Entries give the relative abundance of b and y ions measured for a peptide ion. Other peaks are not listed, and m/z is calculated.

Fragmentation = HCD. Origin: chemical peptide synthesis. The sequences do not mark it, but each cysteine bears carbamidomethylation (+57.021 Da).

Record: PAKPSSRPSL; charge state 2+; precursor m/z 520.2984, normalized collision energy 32
169.097 7 b2+
297.192 7 b3+
316.187 1 y3+
372.206 4 y7++
436.253 15 y8++
471.772 1 y9++
559.320 2 y5+
646.352 4 y6+
743.405 100 y7+
871.500 7 y8+
942.537 6 y9+

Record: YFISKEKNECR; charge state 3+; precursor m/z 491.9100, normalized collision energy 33
175.119 4 y1+
289.621 1 y4++
311.139 18 b2+
335.150 16 y2+
353.669 1 y5++
418.190 2 y6++
424.223 1 b3+
464.192 6 y3+
482.237 25 y7++
511.255 1 b4+
525.753 85 y8++
570.290 1 b9++
578.235 19 y4+
582.296 100 y9++
655.830 55 y10++
706.330 19 y5+
768.393 1 b6+
835.373 24 y6+
963.468 5 y7+
1050.500 10 y8+

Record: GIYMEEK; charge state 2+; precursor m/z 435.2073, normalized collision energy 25
147.113 2 y1+
171.113 15 b2+
276.155 8 y2+
334.176 2 b3+
350.155 15 y5++
405.198 9 y3+
406.697 1 y6++
536.238 20 y4+
699.302 100 y5+

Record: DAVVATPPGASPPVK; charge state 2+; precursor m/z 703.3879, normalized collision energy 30
147.113 3 y1+
187.071 20 b2+
286.140 61 b3+
343.234 1 y3+
376.719 2 y8++
385.208 22 b4+
425.245 19 y9++
440.287 25 y4+
456.245 13 b5+
475.769 3 y10++
511.287 1 y11++
527.319 6 y5+
557.293 9 b6+
598.356 1 y6+
645.874 3 y14++
655.377 2 y7+
752.430 12 y8+
849.483 100 y9+
950.531 30 y10+
1021.568 29 y11+
1063.542 1 b12+
1120.636 13 y12+

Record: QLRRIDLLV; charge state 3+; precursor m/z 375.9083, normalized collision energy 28
118.086 10 y1+
231.170 1 y2+
277.680 1 b4++
334.222 1 b5++
391.735 100 b6++
398.251 1 b3+
448.277 28 b7++
504.819 17 b8++
782.463 1 b6+
895.547 1 b7+

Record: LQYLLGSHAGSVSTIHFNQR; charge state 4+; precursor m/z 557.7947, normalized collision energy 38
175.119 24 y1+
242.150 58 b2+
303.178 8 y2+
351.178 56 y5++
405.213 11 b3+
407.720 5 y6++
417.220 26 y3+
458.243 7 y7++
485.248 13 y13+++
501.759 10 y8++
514.259 8 y14+++
533.266 12 y15+++
564.289 100 y4+
564.296 100 b11++
570.961 10 y16+++
623.320 13 y11++
658.839 17 y12++
701.348 95 y5+
727.368 10 y13++
770.884 5 y14++
799.395 16 y15++
814.432 24 y6+
855.937 8 y16++
915.480 17 y7+
1002.512 35 y8+
1101.580 9 y9+
1188.612 8 y10+
1245.633 31 y11+
1316.671 18 y12+

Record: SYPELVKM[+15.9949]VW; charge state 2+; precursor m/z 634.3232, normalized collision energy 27
205.097 12 y1+
251.103 6 b2+
304.166 3 y2+
348.155 1 b3+
451.201 1 y3+
477.198 1 b4+
482.744 1 b8++
509.276 100 y8++
532.278 1 b9++
579.296 7 y4+
590.282 1 b5+
590.807 2 y9++
678.364 5 y5+
689.350 1 b6+
791.448 9 y6+
817.445 1 b7+
920.491 5 y7+
964.481 3 b8+
1017.544 20 y8+
1063.549 7 b9+

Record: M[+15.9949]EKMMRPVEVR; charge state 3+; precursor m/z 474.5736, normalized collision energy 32
175.119 21 y1+
274.187 51 y2+
277.085 4 b2+
300.179 5 y5++
378.230 6 y6++
403.230 5 y3+
412.185 5 b6++
443.750 31 y7++
509.270 100 y8++
536.221 1 b4+
573.318 84 y9++
574.767 7 b9++
599.351 26 y5+
624.301 1 b10++
637.839 30 y10++

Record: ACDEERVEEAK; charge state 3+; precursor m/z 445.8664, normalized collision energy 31
147.113 18 y1+
218.150 27 y2+
232.075 12 b2+
347.193 4 y3+
366.206 2 y6++
430.727 10 y7++
476.235 2 y4+
495.249 19 y8++
552.762 100 y9++
575.304 2 y5+
632.777 77 y10++
860.447 1 y7+
1118.442 3 b9+

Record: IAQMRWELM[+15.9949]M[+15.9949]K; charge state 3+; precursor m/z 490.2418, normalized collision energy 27
147.113 3 y1+
185.128 13 b2+
294.148 2 y2+
300.668 1 b5++
313.187 2 b3+
441.184 2 y3+
444.228 1 b4+
513.249 1 y7++
514.771 1 b8++
554.268 2 y4+
578.769 15 y8++
600.329 1 b5+
642.799 58 y9++
661.806 1 b10++
678.317 100 y10++
683.310 2 y5+
869.390 1 y6+
915.451 1 b7+

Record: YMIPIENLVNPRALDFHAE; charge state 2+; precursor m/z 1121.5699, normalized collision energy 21
295.111 13 b2+
356.156 9 y3+
408.195 4 b3+
503.225 31 y4+
618.252 4 y5+
747.375 8 b6+
748.386 5 y13++
802.373 5 y7+
917.976 100 y16++
974.518 21 y17++
1012.525 24 b17++
1055.527 29 y9+
1073.570 8 b9+
1169.570 16 y10+
1187.613 13 b10+
1268.638 5 y11+
1495.765 8 y13+
1739.915 11 b15+
1834.945 9 y16+